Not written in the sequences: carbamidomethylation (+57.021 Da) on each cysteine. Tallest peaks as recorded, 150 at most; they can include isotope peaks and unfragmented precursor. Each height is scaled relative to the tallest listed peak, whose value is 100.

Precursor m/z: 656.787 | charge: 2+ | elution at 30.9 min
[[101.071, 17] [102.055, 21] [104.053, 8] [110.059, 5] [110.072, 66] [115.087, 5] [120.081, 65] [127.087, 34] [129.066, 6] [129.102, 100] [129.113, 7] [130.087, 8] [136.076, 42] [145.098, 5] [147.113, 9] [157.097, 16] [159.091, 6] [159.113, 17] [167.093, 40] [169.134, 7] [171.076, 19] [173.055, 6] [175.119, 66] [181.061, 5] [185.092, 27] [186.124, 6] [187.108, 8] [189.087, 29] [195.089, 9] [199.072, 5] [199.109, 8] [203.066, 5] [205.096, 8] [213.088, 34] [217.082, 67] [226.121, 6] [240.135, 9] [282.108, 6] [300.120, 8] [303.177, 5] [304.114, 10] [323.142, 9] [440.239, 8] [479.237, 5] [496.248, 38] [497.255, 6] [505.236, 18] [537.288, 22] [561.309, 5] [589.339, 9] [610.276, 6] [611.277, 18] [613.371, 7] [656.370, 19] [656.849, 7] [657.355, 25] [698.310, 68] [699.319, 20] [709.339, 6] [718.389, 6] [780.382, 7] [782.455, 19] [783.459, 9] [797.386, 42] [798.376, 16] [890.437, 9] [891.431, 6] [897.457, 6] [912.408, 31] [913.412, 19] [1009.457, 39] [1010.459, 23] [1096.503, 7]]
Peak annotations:
175.119	y1
496.248	y4
611.277	y5
698.310	y6
797.386	y7
912.408	y8
1009.457	y9
505.236	y9(2+)
1096.503	y10
217.082	b2
304.114	b3
199.072	b2-H2O
189.087	a2
282.108	internal-DSP-H2O
300.120	internal-DSP
129.113	imm(R)
136.076	imm(Y)
497.255	y4 M+1
699.319	y6 M+1
913.412	y8 M+1
1010.459	y9 M+1
Candidate: TDSPDVSDTYGR (99%)
Modifications: none | Backbone bonds with an ion: 8 of 11 | Species: Dreissena polymorpha

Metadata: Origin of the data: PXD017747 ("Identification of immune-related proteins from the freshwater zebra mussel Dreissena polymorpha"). The sample comes from Dreissena polymorpha. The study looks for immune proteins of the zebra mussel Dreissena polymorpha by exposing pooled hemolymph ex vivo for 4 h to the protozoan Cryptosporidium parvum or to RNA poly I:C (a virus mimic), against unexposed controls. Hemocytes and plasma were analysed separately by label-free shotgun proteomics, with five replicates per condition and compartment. The digest was prepared with trypsin. Measured on Q Exactive HF.